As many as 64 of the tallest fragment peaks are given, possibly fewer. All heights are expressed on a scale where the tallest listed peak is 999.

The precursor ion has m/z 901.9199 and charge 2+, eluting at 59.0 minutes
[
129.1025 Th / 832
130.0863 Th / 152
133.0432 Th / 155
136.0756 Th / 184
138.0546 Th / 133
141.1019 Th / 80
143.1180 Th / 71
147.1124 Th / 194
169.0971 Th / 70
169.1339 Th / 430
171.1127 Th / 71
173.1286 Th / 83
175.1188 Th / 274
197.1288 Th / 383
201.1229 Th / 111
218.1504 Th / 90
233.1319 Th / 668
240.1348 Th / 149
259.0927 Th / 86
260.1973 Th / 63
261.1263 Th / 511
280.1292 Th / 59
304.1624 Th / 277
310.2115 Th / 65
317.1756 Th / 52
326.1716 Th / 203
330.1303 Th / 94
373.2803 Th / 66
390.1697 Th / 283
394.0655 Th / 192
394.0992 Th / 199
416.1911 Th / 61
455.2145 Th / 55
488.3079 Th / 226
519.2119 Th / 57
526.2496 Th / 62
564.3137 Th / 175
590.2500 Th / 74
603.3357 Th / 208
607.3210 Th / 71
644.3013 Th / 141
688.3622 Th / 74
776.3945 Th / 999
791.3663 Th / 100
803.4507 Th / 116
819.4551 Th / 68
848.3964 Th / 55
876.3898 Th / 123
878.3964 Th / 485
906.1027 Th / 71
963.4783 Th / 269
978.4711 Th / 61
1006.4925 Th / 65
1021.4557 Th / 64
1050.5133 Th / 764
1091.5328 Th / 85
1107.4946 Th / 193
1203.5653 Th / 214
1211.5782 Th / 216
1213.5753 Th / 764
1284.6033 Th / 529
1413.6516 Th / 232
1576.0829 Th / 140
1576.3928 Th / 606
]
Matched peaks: 147.11 = y1, 260.20 = y2, 373.28 = y3, 488.31 = y4, 603.34 = y5, 803.45 = y7, 963.48 = y8, 1050.51 = y9, 1213.58 = y10, 1284.60 = y11, 1413.65 = y12, 261.13 = b2, 390.17 = b3, 519.21 = b4, 590.25 = b5, 129.10 = y1-H2O, 130.09 = y1-NH3, 197.13 = b2-CH4SO, 326.17 = b3-CH4SO, 455.21 = b4-CH4SO, 526.25 = b5-CH4SO, 233.13 = a2, 330.13 = internal-EEA, 133.04 = imm C(cam), 136.08 = imm Y
Peptide: M(ox)LEEAYSC(cam)TVDDILK
Reliability: 90%
Calculated monoisotopic mass: 1801.8114 Da | Bonds covered: 12 of 14 | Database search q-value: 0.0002 | Precursor neutral mass: 1801.825 Da
Looks chimeric with: KVSC(cam)PVIGGHSGITILPVISQC(cam)SPHVSFPQDER, charge 4, m/z 901.21; its peaks: 175.12 = y1, 304.16 = y2, 644.30 = y5, 791.37 = y6, 878.40 = y7, 1211.58 = y10

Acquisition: The biological source of the sample is Schistosoma mansoni. Protein cleavage by trypsin.